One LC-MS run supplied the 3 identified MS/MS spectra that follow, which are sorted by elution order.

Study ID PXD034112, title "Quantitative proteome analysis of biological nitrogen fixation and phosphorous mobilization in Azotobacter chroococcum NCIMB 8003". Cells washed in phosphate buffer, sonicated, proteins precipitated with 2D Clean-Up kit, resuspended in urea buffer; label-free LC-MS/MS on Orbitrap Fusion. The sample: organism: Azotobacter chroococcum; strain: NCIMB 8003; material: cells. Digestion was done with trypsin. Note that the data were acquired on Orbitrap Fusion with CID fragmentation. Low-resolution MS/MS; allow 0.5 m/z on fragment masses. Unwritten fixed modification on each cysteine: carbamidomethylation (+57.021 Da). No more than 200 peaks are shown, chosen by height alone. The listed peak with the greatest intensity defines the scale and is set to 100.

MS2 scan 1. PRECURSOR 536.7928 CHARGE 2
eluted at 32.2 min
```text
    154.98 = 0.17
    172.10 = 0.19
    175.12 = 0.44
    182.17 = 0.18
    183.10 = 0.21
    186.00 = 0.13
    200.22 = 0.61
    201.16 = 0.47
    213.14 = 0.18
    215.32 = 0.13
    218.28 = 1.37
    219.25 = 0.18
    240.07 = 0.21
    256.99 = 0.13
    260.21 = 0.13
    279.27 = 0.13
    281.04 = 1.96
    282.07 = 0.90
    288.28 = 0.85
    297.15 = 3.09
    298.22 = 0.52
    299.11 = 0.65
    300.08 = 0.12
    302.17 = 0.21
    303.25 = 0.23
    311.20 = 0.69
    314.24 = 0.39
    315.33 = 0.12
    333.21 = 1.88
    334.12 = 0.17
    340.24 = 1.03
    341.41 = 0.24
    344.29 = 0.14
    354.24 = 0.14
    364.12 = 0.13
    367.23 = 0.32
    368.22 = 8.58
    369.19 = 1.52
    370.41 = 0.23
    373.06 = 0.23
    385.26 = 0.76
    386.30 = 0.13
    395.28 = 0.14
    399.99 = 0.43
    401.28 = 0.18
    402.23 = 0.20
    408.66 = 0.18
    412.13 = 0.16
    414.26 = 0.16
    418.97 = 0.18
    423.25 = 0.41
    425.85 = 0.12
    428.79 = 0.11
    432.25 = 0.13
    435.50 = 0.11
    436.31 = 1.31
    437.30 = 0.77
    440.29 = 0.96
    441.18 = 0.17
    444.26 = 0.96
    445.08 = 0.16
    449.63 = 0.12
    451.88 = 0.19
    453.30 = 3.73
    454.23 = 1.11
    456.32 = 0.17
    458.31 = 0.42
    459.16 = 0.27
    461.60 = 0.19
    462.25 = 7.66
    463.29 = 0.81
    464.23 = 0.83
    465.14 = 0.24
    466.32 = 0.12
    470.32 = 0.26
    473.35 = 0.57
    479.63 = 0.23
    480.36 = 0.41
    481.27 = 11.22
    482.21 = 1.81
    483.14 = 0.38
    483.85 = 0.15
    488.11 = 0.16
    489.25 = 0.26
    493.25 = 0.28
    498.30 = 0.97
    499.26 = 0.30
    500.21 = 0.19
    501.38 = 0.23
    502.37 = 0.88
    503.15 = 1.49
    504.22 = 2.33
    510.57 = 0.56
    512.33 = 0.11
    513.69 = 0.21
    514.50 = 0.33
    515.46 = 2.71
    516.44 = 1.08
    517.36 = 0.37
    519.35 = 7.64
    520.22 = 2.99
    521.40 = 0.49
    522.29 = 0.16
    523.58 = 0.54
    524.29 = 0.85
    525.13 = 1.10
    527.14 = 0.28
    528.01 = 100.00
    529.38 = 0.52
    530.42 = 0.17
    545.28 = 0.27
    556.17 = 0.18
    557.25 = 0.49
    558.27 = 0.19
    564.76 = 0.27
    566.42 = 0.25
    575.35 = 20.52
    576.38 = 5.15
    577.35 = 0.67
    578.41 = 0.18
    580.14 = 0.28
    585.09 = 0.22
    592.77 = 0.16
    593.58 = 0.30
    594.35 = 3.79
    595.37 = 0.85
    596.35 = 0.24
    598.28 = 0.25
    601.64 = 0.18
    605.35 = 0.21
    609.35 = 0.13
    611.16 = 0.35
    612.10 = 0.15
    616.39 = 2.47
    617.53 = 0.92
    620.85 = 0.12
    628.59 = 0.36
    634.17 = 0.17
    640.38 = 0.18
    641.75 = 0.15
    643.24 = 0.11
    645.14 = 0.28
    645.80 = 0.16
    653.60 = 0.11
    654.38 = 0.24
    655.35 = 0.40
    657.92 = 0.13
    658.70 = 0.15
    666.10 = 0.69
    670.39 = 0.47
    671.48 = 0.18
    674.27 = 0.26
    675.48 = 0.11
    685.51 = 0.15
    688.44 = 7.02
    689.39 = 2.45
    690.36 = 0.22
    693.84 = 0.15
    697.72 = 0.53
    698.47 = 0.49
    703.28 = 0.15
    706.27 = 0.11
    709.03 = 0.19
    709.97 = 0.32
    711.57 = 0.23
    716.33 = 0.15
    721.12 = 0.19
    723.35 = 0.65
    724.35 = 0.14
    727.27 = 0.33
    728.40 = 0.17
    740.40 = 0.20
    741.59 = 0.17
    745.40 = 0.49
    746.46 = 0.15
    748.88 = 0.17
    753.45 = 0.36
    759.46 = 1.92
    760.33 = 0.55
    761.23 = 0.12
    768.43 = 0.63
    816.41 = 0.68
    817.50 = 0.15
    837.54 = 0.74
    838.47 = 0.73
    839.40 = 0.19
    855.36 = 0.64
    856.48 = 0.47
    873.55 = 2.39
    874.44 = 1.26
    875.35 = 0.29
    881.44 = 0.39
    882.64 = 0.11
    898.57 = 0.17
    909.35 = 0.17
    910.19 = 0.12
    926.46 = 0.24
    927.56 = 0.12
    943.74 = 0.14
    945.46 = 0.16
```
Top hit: QANAIIEDAK [very strong, 99%]
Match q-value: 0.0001
Annotated peaks: 297.15: b3-NH3, 368.22: b4-NH3, 369.19: b4-NH3 iso1, 462.25: y4, 463.29: y4 iso1, 481.27: b5-NH3, 482.21: b5-NH3 iso1, 528.01: prec-H2O(2+), 575.35: y5, 576.38: y5 iso1, 594.35: b6-NH3, 595.37: b6-NH3 iso1, 688.44: y6, 689.39: y6 iso1, 873.55: y8, 874.44: y8 iso1

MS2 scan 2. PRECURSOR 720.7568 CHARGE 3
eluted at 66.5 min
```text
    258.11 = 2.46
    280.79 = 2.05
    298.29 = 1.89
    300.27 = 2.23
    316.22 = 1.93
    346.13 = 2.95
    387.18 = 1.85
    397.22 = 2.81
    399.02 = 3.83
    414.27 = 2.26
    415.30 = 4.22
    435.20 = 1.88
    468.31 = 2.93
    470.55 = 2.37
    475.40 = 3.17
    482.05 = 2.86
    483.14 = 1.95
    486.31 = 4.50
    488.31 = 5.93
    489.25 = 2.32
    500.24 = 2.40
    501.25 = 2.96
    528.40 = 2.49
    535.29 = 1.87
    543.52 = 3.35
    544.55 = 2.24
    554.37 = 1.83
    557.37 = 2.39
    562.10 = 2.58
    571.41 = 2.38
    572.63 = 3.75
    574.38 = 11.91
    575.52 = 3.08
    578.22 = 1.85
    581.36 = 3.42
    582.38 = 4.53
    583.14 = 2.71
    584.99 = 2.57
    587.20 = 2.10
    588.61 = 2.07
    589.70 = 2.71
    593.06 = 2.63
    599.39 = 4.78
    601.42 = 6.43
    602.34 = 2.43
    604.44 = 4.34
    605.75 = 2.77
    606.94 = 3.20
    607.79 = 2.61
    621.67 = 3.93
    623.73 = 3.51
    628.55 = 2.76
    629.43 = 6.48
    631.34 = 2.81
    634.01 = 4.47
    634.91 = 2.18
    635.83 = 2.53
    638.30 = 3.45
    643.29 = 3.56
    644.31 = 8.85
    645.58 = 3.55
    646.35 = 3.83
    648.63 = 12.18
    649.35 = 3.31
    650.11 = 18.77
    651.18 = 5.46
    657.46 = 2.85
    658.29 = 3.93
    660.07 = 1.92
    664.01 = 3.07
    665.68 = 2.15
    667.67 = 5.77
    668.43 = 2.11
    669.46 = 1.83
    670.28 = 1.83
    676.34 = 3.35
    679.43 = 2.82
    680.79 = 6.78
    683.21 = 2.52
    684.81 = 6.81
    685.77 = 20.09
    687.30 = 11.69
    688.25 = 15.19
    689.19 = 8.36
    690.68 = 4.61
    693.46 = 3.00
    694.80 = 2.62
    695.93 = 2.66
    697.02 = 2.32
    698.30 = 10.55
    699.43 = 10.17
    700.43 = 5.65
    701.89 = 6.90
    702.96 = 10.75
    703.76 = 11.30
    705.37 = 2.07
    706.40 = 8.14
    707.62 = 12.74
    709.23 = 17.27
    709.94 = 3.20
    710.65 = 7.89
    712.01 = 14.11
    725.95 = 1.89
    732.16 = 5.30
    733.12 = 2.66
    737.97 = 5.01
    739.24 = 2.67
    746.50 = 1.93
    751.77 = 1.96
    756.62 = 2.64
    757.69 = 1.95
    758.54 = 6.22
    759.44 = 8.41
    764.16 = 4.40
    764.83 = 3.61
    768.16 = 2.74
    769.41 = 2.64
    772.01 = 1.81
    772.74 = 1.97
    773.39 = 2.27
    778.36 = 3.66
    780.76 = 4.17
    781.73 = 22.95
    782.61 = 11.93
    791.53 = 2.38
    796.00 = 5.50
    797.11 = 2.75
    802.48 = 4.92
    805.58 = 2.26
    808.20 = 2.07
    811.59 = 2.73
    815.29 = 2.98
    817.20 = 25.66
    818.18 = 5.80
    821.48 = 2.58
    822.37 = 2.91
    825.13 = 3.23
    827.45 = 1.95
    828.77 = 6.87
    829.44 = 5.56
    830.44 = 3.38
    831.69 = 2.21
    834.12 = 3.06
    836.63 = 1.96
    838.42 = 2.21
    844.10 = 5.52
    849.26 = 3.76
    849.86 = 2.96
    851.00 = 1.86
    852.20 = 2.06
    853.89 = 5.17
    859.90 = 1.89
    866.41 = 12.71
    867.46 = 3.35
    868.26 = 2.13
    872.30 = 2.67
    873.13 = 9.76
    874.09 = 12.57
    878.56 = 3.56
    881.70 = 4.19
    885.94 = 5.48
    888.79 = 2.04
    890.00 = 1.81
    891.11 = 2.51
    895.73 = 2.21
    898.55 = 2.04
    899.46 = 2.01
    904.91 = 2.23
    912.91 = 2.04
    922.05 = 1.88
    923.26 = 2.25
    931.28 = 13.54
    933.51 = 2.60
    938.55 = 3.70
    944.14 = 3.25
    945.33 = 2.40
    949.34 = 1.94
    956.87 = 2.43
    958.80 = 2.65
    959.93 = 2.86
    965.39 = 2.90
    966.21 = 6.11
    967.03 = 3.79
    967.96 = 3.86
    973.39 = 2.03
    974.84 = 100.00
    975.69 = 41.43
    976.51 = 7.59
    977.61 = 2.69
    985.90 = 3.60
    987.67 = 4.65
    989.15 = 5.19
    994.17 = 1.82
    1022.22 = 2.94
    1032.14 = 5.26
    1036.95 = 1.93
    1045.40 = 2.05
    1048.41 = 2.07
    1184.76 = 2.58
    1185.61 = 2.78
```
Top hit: VLSDLAVSEKAAFAAIVEKAK [very strong, 99%]
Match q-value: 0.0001
Annotated peaks: 346.13: y3, 574.38: y5, 575.52: y5 iso1, 648.63: b19(3+), 650.11: y19(3+), 687.30: y6, 688.25: y13(2+), 698.30: b7, 781.73: y15(2+), 817.20: y16(2+), 829.44: y8, 830.44: y8 iso1, 931.28: y18(2+), 974.84: y19(2+)

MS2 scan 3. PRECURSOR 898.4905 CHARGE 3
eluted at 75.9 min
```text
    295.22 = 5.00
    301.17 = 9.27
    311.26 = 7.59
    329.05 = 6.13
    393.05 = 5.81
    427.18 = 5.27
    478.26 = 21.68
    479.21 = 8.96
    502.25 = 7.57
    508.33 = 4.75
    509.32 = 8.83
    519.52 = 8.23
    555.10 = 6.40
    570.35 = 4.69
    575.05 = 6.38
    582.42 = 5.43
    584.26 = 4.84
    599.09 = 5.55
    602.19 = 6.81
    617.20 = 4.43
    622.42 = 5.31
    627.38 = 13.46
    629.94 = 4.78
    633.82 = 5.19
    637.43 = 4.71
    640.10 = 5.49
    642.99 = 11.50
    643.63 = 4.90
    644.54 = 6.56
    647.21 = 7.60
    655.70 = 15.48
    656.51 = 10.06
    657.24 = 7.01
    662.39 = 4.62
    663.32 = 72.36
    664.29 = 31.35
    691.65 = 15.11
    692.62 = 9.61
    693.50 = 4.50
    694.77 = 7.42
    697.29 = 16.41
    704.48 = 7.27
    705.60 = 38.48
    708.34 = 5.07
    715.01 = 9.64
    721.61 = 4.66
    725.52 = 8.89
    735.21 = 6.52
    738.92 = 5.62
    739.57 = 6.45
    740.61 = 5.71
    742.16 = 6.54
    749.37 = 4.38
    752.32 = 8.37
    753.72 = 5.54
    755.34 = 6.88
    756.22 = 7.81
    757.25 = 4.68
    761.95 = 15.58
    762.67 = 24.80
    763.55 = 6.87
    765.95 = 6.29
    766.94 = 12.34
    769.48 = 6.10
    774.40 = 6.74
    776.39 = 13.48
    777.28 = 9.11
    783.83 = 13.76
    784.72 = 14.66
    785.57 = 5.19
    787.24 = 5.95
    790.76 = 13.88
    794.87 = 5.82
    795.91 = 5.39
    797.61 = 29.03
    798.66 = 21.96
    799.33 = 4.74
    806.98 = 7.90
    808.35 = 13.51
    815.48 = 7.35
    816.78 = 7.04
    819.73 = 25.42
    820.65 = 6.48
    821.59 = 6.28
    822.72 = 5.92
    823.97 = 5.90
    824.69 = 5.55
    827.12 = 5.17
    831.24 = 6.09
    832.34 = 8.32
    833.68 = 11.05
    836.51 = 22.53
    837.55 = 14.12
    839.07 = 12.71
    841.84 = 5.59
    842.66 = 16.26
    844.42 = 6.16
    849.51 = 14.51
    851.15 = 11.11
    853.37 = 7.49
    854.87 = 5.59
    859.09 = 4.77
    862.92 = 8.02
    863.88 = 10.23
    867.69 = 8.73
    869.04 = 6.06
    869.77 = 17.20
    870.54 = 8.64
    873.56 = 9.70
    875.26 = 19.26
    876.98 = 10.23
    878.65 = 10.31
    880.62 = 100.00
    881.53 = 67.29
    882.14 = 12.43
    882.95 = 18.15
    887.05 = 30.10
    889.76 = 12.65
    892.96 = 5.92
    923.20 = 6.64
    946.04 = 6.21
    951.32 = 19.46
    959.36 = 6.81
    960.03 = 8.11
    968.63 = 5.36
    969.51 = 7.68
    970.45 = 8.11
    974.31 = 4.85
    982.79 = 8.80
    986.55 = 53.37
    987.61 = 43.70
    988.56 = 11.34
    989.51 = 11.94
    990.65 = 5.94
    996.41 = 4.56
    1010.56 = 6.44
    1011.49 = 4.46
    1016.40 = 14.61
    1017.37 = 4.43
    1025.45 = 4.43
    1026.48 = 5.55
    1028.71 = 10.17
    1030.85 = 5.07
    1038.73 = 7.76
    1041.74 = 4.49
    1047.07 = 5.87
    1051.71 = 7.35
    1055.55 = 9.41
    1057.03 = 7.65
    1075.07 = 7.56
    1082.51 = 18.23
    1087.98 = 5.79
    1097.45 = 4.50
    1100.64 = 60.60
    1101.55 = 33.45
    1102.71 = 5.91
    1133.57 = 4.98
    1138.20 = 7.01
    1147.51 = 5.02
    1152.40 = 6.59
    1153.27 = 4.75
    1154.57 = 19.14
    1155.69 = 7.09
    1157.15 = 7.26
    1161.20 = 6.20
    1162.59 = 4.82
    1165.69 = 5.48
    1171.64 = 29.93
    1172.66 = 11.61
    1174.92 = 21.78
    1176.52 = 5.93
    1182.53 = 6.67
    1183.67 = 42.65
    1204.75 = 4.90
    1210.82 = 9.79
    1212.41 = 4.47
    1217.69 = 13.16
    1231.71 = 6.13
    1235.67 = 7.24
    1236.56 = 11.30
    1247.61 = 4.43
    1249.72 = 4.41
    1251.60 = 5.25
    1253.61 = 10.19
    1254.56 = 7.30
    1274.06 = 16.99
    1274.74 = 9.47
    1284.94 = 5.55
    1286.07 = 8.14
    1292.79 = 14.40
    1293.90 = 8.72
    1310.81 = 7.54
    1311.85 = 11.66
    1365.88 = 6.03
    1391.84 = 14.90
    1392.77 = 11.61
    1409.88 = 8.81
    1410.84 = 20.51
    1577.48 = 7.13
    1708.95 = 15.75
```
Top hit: AGTVPAQLVMDVAGVLANPLLGQSDEK [very strong, 99%]
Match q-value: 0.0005
Annotated peaks: 478.26: y4, 479.21: y4 iso1, 627.38: b13(2+), 642.99: y12(2+), 663.32: y6, 664.29: y6 iso1, 705.60: b15(2+), 761.95: b16(2+), 776.39: y7, 986.55: y9, 1016.40: b21(2+), 1055.55: a11, 1100.64: y10, 1101.55: y10 iso1, 1171.64: y11, 1172.66: y11 iso1, 1253.61: b13, 1254.56: b13 iso1, 1311.85: y26(2+), 1409.88: b15, 1708.95: y17-NH3